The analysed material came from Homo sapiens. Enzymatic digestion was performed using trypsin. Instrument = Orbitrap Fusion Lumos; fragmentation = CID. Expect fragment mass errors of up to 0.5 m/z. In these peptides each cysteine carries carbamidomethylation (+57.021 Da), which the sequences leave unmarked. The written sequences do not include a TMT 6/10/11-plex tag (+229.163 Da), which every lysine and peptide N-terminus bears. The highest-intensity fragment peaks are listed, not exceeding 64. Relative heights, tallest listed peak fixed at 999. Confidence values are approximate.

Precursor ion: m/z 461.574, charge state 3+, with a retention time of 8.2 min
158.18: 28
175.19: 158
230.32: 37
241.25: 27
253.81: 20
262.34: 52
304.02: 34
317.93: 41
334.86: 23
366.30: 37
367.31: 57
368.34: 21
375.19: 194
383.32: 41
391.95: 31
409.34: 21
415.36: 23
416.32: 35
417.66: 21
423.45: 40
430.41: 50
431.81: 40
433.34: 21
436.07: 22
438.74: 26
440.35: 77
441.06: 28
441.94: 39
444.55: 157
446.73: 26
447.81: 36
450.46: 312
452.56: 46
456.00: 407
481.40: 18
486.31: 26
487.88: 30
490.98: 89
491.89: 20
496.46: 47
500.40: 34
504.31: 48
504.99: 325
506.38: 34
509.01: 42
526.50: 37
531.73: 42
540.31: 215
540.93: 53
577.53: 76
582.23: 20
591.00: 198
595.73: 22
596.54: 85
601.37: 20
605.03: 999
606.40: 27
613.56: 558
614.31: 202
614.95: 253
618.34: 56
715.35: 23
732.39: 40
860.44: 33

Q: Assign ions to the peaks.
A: [(175.19, "y1 +R"), (375.19, "y3 +AE"), (504.31, "y4 +E"), (618.34, "y5 +N"), (732.39, "y6 +N"), (860.44, "y7 +Q"), (509.01, "y8^2 +R"), (367.31, "b1 +H"), (383.32, "b4^2 +RQN"), (440.35, "b5^2 +N"), (504.99, "b6^2 +E"), (540.31, "b7^2 +A"), (605.03, "b8^2 +E"), (158.18, "y1-NH3"), (506.38, "b2-NH3"), (456.00, "p-H2O^3"), (368.34, "b1 iso1")]

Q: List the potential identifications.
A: HRQNNEAER, probability 0.99

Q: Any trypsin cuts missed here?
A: 1, namely after R2.